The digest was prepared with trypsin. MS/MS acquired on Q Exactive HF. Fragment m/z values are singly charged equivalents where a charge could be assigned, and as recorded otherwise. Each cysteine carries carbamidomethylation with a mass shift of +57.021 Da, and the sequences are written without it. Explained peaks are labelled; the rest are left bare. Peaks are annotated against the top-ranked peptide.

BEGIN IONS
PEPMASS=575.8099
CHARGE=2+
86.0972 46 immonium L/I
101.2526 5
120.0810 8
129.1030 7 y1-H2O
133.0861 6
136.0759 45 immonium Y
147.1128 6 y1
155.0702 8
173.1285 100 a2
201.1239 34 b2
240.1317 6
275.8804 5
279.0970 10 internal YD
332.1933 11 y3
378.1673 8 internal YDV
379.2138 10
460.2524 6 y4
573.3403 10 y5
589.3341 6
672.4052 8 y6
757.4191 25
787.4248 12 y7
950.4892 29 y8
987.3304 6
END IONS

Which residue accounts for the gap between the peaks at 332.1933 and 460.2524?
A difference of 128.0591 is observed; it matches glutamine (Q), residue mass 128.0586.

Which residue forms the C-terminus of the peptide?
That is lysine (K).

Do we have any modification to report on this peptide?
No, none to report.

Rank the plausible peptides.
SLYDVLQANK
ID confidence: 99%